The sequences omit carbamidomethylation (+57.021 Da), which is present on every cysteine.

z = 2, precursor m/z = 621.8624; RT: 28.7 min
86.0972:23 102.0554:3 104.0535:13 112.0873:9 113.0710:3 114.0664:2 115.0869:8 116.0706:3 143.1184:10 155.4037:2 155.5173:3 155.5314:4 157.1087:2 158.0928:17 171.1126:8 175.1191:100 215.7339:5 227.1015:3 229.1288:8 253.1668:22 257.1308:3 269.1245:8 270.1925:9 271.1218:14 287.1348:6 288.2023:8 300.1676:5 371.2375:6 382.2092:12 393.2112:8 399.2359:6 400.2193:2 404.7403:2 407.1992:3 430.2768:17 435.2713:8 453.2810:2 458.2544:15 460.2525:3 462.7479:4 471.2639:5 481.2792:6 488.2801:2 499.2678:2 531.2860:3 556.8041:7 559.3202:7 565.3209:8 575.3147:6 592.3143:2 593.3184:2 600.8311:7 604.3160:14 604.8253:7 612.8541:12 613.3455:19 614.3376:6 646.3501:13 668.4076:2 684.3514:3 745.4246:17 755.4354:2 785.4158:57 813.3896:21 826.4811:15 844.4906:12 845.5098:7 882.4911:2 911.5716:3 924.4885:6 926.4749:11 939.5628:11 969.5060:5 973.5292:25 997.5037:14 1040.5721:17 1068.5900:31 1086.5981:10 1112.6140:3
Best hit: IREVVASALER, probability 0.99
Modifications: none
Elemental formula: C53H95N17O17
Calculated mass: 1241.7092 Da
Explained intensity: 53%
Bond coverage: 10 of 10
Protein match: Ribosome-binding factor A (rbfA, Q0RDS6)
Residues: 14-24
Species: Frankia alni
Precursor neutral mass: 1241.710 Da
Order not shown by the fragments: none
Assignments:
86.0972  L/I immonium
102.0554  E immonium
112.0873  R-NH3 immonium
157.1087  y1-H2O
158.0928  y1-NH3
175.1191  y1
253.1668  b2-NH3
270.1925  b2
287.1348  y2-NH3
371.2375  a3
382.2092  b3-NH3
399.2359  b3
400.2193  y3-NH3
404.7403  b8-H2O++
471.2639  y4-NH3
481.2792  b4-NH3
488.2801  y4
556.8041  y10-NH3++
565.3209  y10++
575.3147  y5
612.8541  prec-H2O++
613.3455  prec-NH3++
646.3501  y6
668.4076  b6
745.4246  y7
755.4354  b7
826.4811  b8
844.4906  y8
911.5716  a9
939.5628  b9
973.5292  y9
1068.5900  b10
1112.6140  y10-NH3
Further peaks fit a co-eluting peptide: GLMRPEEIAAR/2 at m/z 621.84, with b2 171.1126, y4 430.2768, b4 458.2544, y5 559.3202, b6 684.3514, y7 785.4158, b7 813.3896, b8 926.4749

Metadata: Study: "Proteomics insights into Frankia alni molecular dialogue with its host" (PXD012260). Sample species: Frankia alni ACN14a. Recorded for this sample: strain: ACN14a. Proteolysis was carried out with trypsin. MS instrument: Q Exactive.